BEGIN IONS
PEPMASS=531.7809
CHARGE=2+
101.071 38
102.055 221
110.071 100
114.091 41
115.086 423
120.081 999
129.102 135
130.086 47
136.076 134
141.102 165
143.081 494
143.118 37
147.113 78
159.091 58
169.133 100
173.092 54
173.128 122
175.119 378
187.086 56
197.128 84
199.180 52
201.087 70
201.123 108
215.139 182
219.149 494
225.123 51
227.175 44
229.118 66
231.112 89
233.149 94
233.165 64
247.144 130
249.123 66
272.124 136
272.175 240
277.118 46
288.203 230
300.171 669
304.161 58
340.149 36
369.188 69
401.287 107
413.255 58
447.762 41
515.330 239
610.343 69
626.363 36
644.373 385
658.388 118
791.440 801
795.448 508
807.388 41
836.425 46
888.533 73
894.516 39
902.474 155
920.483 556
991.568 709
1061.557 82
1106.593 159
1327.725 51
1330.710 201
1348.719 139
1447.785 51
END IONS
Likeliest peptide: AAEFENLLR
Estimated probability: 99%
Modified residues: none | Molecular formula: C47H75N13O15 | Monoisotopic mass: 1061.5506 Da | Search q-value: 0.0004 | Precursor neutral mass: 1061.547 Da | Residues the ladder does not order: none
Peak annotations: y1+ = 175.119; y2+ = 288.203; y3+ = 401.287; y4+ = 515.330; y5+ = 644.373; y6+ = 791.440; y7+ = 920.483; b2+ = 143.081; b3+ = 272.124; y5-H2O+ = 626.363; y7-H2O+ = 902.474; a2+ = 115.086; internal-AE-CO = 173.092; internal-LL-CO = 199.180; internal-AE = 201.087; internal-LL = 227.175; internal-EF-CO = 249.123; internal-EF = 277.118; E immonium = 102.055; F immonium = 120.081

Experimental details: Organism of origin: Nicotiana benthamiana. The sample: material: leaf nuclear fractions and isolated Cajal bodies; extract: fluorescence-activated sorted nuclei and particles, crosslink reversed; method: label-free, Orbitrap Exploris 480, top20 HCD; pooled peak list. The enzyme used for digestion was trypsin. Note that fragments of known charge are reported as if singly charged.